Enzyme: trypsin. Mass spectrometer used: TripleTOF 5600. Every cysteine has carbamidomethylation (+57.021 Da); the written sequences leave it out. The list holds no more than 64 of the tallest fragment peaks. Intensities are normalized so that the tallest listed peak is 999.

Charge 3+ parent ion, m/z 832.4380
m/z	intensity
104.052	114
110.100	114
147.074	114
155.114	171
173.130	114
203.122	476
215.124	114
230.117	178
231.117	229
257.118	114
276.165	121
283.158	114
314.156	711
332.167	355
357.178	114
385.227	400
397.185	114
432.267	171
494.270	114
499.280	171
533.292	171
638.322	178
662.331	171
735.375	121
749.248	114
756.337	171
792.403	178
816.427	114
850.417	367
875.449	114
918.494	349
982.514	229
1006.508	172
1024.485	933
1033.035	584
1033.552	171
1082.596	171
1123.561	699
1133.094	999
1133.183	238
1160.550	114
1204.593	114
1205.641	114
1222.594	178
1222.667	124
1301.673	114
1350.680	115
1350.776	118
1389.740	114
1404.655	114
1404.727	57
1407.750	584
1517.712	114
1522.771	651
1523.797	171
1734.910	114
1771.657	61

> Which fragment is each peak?
850.417 is y7 | 1024.485 is y9 +SS | 1123.561 is y10 +V | 1407.750 is y13 +GKV | 1522.771 is y14 +D | 1734.910 is y16 +LV | 918.494 is y17^2+ +T | 982.514 is y18^2+ +Q | 1033.035 is y19^2+ +T | 1082.596 is y20^2+ +V | 1133.094 is y21^2+ +T | 231.117 is b2 +VM | 332.167 is b3 +T | 1204.593 is y11-H2O | 1389.740 is y13-H2O | 314.156 is b3-H2O | 203.122 is a2 | 104.052 is M immonium

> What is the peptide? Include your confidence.
1. VMTVTQTLVDGKVVSSSTETKER, probability 99%

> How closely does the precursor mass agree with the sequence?
Taking 832.4389 as the calculated m/z, the error equals -1.1 ppm.

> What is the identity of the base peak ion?
It is y21^2+ at m/z 1133.094: the last 21 residues (TVTQTLVDGKVVSSSTETKER), charge 2+.

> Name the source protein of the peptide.
Keratin, type I cytoskeletal 18 (LOC109047943, A0A9Q9UXS4), residues 408 to 430 (shared; other genes: 2).

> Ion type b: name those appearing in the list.
b2 and b3.